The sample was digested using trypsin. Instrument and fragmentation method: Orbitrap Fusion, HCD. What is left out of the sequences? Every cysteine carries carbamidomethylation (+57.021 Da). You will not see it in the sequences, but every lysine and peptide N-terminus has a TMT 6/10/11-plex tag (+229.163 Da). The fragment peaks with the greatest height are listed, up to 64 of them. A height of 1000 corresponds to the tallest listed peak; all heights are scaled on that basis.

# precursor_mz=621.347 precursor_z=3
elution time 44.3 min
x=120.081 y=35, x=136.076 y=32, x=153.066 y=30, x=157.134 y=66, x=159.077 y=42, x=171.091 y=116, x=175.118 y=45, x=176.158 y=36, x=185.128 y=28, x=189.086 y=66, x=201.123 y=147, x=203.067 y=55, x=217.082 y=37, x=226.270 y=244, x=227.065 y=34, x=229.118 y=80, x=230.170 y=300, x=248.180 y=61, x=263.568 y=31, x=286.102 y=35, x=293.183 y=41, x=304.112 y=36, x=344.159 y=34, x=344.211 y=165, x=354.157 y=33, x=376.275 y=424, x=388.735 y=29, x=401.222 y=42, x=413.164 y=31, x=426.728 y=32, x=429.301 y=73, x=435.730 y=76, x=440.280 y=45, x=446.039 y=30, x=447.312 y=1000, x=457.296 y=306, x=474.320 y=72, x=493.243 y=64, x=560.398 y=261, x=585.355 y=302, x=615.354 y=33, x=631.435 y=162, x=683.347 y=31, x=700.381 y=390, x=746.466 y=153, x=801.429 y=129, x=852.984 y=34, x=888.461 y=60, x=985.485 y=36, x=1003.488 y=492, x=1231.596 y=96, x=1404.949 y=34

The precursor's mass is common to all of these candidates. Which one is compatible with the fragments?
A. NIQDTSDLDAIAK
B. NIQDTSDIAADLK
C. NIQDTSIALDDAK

Candidate A. The b and y ions that match come to 13 for A, 9 for B and 8 for C.

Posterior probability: 0.99
Matched peaks: 157.134 AI-28 internal, 185.128 AI internal, 189.086 TS internal, 201.123 DL-28 internal, 203.067 SD internal, 217.082 DT internal, 229.118 DL internal, 230.170 whole tag, 286.102 DTS-18 internal, 304.112 DTS internal, 344.211 b(1), 376.275 y(1), 429.301 a(2), 447.312 y(2), 457.296 b(2), 560.398 y(3), 585.355 b(3), 631.435 y(4), 700.381 b(4), 746.466 y(5), 801.429 b(5), 888.461 b(6), 985.485 b(7)-18, 1003.488 b(7), 1231.596 b(9)